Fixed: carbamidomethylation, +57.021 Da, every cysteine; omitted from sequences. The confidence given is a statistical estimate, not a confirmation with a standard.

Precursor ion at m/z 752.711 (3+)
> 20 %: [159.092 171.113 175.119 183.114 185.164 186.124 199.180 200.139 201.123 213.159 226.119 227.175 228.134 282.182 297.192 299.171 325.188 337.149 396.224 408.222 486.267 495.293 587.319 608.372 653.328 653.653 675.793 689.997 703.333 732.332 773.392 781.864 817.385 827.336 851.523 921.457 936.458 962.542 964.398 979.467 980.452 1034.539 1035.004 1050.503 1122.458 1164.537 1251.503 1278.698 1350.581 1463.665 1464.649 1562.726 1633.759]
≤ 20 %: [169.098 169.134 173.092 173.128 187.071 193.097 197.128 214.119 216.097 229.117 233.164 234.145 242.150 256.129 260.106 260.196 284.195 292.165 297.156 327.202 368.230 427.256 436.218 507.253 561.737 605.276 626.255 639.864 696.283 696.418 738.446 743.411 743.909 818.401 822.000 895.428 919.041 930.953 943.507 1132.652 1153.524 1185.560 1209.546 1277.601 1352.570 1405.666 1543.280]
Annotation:
b2: 171.11
y1: 175.12
int(PAG): 226.12
int(AGV): 228.13
int(AVI): 284.20
int(QPA): 297.16
b3: 299.17
int(VQP): 325.19
int(GVAV): 327.20
a4: 368.23
b4: 396.22
int(PAGVAV): 495.29
b6-17: 507.25
y9^2: 561.74
y10^2: 626.26
y11^2: 675.79
y12^2: 732.33
y13^2: 781.86
y14^2: 817.39
y6: 827.34
y16^2: 895.43
y17^2: 930.95
y7: 964.40
y18^2: 979.47
y19-17^2: 1035.00
y9: 1122.46
y10: 1251.50
y11: 1350.58
y12: 1463.67
y13: 1562.73
y14: 1633.76
Candidate: AVQPAGVAVIVEGTHMCMVMR - 99%
Mods: only the fixed ones
Monoisotopic mass: 2255.1047 Da
Explained intensity: 43%
Backbone bonds with an ion: 13 of 20
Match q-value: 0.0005
Organism: Psylliodes chrysocephalus
Measured neutral mass: 2255.111 Da

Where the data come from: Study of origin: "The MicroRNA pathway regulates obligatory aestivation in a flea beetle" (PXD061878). The biological source of the sample is Psylliodes chrysocephalus. Proteins were subjected to digestion with trypsin. Data were collected with HCD fragmentation on Q Exactive.